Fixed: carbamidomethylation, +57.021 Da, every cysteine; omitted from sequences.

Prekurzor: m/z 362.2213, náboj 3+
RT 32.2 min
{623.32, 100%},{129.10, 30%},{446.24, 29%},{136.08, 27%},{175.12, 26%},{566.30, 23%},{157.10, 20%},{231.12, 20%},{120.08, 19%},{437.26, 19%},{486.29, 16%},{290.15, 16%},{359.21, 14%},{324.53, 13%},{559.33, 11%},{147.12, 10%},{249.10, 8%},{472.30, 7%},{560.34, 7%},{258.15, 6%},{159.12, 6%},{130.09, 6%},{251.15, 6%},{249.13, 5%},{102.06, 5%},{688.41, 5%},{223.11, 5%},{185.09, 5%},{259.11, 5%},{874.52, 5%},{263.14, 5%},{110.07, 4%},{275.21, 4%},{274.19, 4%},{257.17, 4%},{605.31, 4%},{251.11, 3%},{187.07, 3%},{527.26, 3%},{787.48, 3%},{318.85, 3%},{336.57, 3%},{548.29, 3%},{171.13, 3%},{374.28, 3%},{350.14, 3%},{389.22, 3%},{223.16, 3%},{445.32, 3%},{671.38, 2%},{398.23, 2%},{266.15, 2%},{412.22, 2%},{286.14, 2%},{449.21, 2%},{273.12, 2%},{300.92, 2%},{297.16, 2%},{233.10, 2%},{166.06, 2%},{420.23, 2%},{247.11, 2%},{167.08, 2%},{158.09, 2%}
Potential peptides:
* IPSVQDAVKK (90%)
Mods: none; Error: +12.2 ppm; Matched intensity: 19%; Bond coverage: 9 of 9; Species: Brochothrix thermosphacta; Residues the ladder does not order: none
Annotation: 147.12 [y1], 275.21 [y2], 374.28 [y3], 445.32 [y4], 223.16 [y4(2+)], 560.34 [y5], 688.41 [y6], 787.48 [y7], 874.52 [y8], 486.29 [y9(2+)], 324.53 [y9(3+)], 129.10 [y1-H2O], 130.09 [y1-NH3], 671.38 [y6-NH3]

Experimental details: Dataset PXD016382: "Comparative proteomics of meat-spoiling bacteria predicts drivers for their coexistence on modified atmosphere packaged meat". Sample details: material: bacterial cells; medium: meat simulation medium; time: exponential growth phase. Proteins were proteolysed with trypsin. Acquired on Q Exactive HF-X with HCD.